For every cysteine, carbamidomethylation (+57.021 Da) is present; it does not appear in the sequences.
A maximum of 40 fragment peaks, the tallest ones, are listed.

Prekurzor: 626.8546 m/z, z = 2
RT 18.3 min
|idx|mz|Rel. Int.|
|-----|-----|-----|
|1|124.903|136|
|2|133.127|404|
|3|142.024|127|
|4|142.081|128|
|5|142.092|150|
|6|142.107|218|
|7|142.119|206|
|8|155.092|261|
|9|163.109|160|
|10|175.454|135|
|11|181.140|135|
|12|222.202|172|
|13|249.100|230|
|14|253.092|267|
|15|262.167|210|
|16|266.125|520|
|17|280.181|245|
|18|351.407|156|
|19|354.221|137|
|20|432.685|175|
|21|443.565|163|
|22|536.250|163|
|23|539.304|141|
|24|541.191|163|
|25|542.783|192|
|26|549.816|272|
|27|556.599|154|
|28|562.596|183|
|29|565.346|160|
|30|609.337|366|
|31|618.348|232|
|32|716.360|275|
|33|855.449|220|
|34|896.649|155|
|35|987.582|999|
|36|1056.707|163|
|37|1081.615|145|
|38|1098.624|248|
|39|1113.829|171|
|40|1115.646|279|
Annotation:
mz,ion
280.181,y2
987.582,y8
1115.646,y9
266.125,b2
133.127,y1-H2O
262.167,y2-H2O
1098.624,y9-NH3
549.816,y9-NH3²⁺
249.100,b2-NH3
542.783,b9-H2O²⁺
618.348,p-NH3²⁺
ID: HQK[Label:2H(4)]DEAQK[Label:2H(4)]EK[Label:2H(4)] 60%
Neutral mass: 1251.695 Da

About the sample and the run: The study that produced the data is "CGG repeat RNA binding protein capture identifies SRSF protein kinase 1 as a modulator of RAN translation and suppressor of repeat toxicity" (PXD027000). The sample under study is from Homo sapiens. The study captures proteins bound to CGG repeat RNA inside cells to find regulators of repeat-associated non-AUG (RAN) translation in FXTAS. HEK293T cells were SILAC-labelled, with light cells expressing a PP7-tagged AUG-nLuc control RNA, medium cells a CGG100 repeat RNA and heavy cells a GGGGCC70 repeat RNA. Tagged RNAs were pulled down via FLAG-tagged PP7 coat protein under basal conditions or after thapsigargin-induced stress, in two independent experiments. Recorded for this sample: strain: HEK293T; material: cells; extract: FLAG pull-down of PP7-tagged RNA. Enzyme used for proteolysis: trypsin. Instrument: Orbitrap Fusion, HCD.